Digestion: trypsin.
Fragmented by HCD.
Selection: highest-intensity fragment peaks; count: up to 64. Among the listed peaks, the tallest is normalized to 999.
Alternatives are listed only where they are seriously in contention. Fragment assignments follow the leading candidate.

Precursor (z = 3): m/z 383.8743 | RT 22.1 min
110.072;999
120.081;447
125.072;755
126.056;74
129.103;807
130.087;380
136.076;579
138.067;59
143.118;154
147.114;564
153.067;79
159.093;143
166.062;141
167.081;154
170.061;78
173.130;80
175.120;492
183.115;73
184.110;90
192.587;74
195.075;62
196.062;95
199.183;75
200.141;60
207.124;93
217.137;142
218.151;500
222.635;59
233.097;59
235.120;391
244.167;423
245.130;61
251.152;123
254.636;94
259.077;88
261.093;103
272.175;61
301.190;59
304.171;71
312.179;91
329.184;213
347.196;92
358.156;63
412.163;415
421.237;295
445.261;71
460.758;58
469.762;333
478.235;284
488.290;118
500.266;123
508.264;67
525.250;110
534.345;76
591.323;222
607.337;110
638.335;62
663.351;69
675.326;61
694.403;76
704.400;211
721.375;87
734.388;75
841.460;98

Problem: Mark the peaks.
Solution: 110.072 immonium H, 129.103 y1-H2O, 130.087 y1-NH3, 147.114 y1, 184.110 a2, 195.075 b2-NH3, 200.141 y2-H2O, 218.151 y2, 329.184 y3-H2O, 347.196 y3, 421.237 y7²⁺, 445.261 PPHL internal, 460.758 y8-H2O²⁺, 469.762 y8²⁺, 478.235 y4, 591.323 y5, 704.400 y6, 721.375 PHLLME internal, 841.460 y7

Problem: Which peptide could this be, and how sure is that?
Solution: NPPHLLMEAK
Conf.: highly likely

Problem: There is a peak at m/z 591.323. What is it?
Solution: At m/z 591.323 the ion is y5, which denotes the last 5 residues (LMEAK), charge 1+.

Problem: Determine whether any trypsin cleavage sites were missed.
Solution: No, none.

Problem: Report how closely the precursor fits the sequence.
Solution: The error is -0.1 ppm relative to the theoretical m/z of 383.8743.